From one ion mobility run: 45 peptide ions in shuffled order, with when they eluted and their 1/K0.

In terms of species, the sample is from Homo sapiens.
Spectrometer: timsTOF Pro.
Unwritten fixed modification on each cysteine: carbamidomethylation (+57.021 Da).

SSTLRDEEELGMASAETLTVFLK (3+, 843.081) RT 94.7 min; 1/K0 = 0.964
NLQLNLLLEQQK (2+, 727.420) RT 71.9 min; 1/K0 = 1.035
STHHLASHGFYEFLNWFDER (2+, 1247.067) RT 78.9 min; 1/K0 = 1.299
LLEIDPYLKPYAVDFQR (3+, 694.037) RT 82.0 min; 1/K0 = 0.972
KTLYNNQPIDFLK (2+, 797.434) RT 56.2 min; 1/K0 = 1.082
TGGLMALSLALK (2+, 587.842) RT 77.9 min; 1/K0 = 0.930
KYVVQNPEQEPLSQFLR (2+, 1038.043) RT 64.9 min; 1/K0 = 1.204
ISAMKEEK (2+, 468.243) RT 2.9 min; 1/K0 = 0.838
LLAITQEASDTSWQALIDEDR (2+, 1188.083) RT 88.7 min; 1/K0 = 1.291
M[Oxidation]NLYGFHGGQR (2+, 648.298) RT 27.7 min; 1/K0 = 0.941
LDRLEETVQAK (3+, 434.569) RT 30.2 min; 1/K0 = 0.767
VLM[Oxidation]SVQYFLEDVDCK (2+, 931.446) RT 80.5 min; 1/K0 = 1.149
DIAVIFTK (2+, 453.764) RT 63.9 min; 1/K0 = 0.803
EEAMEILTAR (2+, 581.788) RT 52.6 min; 1/K0 = 0.889
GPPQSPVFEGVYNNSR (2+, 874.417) RT 52.1 min; 1/K0 = 1.068
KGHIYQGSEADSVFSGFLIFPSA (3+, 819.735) RT 93.5 min; 1/K0 = 0.940
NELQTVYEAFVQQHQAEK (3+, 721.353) RT 72.4 min; 1/K0 = 0.970
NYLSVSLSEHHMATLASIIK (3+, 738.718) RT 72.5 min; 1/K0 = 0.973
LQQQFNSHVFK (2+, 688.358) RT 35.0 min; 1/K0 = 1.000
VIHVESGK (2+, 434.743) RT 2.9 min; 1/K0 = 0.796
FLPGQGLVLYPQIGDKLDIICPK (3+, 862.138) RT 93.3 min; 1/K0 = 1.009
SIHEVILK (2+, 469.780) RT 29.2 min; 1/K0 = 0.817
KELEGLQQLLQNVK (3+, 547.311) RT 70.0 min; 1/K0 = 0.852
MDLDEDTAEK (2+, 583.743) RT 30.7 min; 1/K0 = 0.888
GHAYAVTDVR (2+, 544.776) RT 22.8 min; 1/K0 = 0.890
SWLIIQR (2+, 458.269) RT 58.7 min; 1/K0 = 0.815
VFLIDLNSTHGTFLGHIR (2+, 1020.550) RT 75.4 min; 1/K0 = 1.261
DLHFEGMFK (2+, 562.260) RT 58.5 min; 1/K0 = 0.894
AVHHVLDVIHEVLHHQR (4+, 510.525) RT 48.8 min; 1/K0 = 0.782
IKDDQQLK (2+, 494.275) RT 4.6 min; 1/K0 = 0.836
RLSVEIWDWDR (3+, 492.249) RT 70.7 min; 1/K0 = 0.775
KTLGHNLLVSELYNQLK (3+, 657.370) RT 63.5 min; 1/K0 = 0.897
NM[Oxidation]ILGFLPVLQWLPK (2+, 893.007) RT 109.9 min; 1/K0 = 1.124
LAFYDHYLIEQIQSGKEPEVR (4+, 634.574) RT 69.3 min; 1/K0 = 0.908
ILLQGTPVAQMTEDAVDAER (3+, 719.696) RT 80.4 min; 1/K0 = 0.960
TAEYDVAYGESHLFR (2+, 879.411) RT 55.7 min; 1/K0 = 1.189
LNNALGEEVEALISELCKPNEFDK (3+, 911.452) RT 105.8 min; 1/K0 = 1.111
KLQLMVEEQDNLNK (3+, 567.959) RT 46.0 min; 1/K0 = 0.813
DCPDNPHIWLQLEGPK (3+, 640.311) RT 66.4 min; 1/K0 = 0.872
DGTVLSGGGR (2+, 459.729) RT 22.1 min; 1/K0 = 0.783
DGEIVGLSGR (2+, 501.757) RT 41.1 min; 1/K0 = 0.817
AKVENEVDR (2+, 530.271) RT 7.1 min; 1/K0 = 0.847
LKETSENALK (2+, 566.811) RT 16.6 min; 1/K0 = 0.887
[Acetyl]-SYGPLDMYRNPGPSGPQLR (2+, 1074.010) RT 78.5 min; 1/K0 = 1.207
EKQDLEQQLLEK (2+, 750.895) RT 42.7 min; 1/K0 = 1.011